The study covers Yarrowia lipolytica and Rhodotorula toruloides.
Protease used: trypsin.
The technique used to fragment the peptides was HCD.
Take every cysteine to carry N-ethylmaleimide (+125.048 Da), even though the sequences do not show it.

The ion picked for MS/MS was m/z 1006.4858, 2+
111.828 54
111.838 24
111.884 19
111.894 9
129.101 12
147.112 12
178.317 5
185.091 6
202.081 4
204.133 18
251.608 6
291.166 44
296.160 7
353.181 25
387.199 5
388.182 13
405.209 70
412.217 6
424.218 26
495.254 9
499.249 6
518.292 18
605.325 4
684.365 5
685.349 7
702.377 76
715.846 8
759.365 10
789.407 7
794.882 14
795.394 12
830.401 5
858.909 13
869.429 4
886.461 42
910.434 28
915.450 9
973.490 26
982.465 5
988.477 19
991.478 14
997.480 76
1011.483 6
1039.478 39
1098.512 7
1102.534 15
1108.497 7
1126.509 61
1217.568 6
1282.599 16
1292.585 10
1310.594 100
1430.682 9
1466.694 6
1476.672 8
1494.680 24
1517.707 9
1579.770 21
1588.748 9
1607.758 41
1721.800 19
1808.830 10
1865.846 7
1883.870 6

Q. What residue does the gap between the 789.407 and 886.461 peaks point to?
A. The gap amounts to 97.054; the matching residue is proline (P) at residue mass 97.053.

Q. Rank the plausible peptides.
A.
1. [Gln->pyro-Glu]-QALGAASGRDESPSPSINSGK: high, 99%

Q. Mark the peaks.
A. y1 +K = 147.112, y2 +G = 204.133, y3 +S = 291.166, y4 +N = 405.209, y5 +I = 518.292, y6 +S = 605.325, y7 +P = 702.377, y8 +S = 789.407, y9 +P = 886.461, y10 +S = 973.490, y11 +E = 1102.534, y12 +D = 1217.568, y14 +GR = 1430.682, y14^2+ = 715.846, y15 +S = 1517.707, y15^2+ = 759.365, y16 +A = 1588.748, y16^2+ = 794.882, y17^2+ +A = 830.401, y18^2+ +G = 858.909, y19^2+ +L = 915.450, b3 +[Gln->pyro-Glu]-QAL = 296.160, b4 +G = 353.181, b5 +A = 424.218, b6 +A = 495.254, b10 = 910.434, b11 +E = 1039.478, b12 +S = 1126.509, b14 +PS = 1310.594, b16 +PS = 1494.680, b17 +I = 1607.758, b18 +N = 1721.800, b19 +S = 1808.830, b20 +G = 1865.846, y1-H2O = 129.101, y4-H2O = 387.199, y4-NH3 = 388.182, y7-H2O = 684.365, y7-NH3 = 685.349, y9-NH3 = 869.429, b12-H2O = 1108.497, b14-H2O = 1292.585, b16-H2O = 1476.672, a11 = 1011.483, a12 = 1098.512, a14 = 1282.599, a17 = 1579.770, prec-H2O^2+ = 997.480, internal SP = 185.091, internal NS = 202.081, internal PSIN = 412.217, internal PSINS = 499.249

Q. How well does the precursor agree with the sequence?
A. Against the calculated m/z of 1006.4876, the error is -1.8 ppm.

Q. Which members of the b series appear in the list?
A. b3, b4, b5, b6, b10, b11, b12, b14, b16, b17, b18, b19 and b20.